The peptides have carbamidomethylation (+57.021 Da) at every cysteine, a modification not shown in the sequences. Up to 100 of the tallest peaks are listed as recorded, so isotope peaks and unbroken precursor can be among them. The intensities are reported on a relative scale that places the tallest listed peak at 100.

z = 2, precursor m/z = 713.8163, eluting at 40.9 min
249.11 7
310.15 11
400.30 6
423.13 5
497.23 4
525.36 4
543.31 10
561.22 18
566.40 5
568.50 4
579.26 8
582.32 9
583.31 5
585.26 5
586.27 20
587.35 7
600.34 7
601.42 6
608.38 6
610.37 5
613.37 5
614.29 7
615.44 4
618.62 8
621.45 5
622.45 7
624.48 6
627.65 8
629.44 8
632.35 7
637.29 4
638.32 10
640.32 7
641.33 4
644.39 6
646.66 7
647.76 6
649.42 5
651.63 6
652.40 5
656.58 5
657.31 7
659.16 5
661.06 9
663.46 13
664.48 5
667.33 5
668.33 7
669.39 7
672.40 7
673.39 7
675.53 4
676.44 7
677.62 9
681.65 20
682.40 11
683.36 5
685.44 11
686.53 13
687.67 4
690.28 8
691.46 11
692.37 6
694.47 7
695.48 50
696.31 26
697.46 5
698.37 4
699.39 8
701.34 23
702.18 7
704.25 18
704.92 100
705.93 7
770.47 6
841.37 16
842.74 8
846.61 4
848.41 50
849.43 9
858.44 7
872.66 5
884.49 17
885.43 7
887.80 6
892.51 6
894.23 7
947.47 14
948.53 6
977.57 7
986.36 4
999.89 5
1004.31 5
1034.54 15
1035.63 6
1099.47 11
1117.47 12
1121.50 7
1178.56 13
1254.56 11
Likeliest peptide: M(+15.99)TGSSVFDYIHPG - near certain, 99%
Intensity explained: 38%
Backbone bonds with an ion: 9 of 12
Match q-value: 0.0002
Measured neutral mass: 1425.618 Da
Cleavage: one end was not made by the enzyme
Order taken from the database: M1-T2, Y9-I10, P12-G13
Peak labels:
  249.11 b2
  310.15 y3
  561.22 b6-18
  579.26 b6
  586.27 y5
  587.35 y5 isotope
  701.34 y6
  702.18 y6 isotope
  704.92 precursor-18^2
  841.37 b8
  848.41 y7
  849.43 y7 isotope
  947.47 y8
  948.53 y8 isotope
  986.36 b9-18
  1034.54 y9
  1035.63 y9 isotope
  1099.47 b10-18
  1117.47 b10
  1121.50 y10
  1178.56 y11
  1254.56 b11

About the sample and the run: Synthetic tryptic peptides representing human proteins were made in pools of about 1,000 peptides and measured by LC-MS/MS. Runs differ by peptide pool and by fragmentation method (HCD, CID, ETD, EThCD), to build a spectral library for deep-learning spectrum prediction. Recorded for this sample: run type: standard; material: synthetic tryptic peptide pool. Instrument: Orbitrap Fusion ETD; fragmentation: CID. Fragment tolerance: 0.5 m/z. The peptides are synthetic standards.